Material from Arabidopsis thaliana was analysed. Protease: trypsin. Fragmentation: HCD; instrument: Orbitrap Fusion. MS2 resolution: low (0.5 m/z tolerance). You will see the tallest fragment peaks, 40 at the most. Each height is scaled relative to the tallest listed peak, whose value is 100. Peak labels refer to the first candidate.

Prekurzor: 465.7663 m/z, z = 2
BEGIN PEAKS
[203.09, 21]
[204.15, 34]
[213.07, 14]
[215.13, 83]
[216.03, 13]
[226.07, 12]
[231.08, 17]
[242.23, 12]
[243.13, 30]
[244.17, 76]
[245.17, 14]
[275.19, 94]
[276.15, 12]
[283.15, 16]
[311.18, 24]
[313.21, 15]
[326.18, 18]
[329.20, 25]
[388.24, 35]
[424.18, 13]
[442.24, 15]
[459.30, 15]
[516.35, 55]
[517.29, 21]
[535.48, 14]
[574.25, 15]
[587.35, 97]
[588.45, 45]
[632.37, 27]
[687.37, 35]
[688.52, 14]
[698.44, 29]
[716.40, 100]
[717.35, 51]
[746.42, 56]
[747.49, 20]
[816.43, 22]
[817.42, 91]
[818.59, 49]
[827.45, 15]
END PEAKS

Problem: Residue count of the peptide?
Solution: A total of 10 residues.

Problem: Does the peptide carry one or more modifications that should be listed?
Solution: Nope.

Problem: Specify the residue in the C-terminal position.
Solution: Residue: lysine (K).

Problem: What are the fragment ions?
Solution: 204.15 is y2 +GK; 275.19 is y3 +A; 388.24 is y4 +I; 459.30 is y5 +A; 516.35 is y6 +G; 587.35 is y7 +A; 716.40 is y8 +E; 817.42 is y9 +T; 215.13 is b2 +LT; 442.24 is y5-NH3; 326.18 is b3-H2O; 517.29 is y6 13C; 588.45 is y7 13C; 717.35 is y8 13C; 818.59 is y9 13C

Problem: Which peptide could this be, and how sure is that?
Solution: LTEAGAIAGK
How sure: 99%
Other possibilities: none found

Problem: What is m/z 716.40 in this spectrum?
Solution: Assignment for m/z 716.40: y8, i.e. the last 8 residues (EAGAIAGK), charge 1+.

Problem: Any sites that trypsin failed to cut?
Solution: It has none.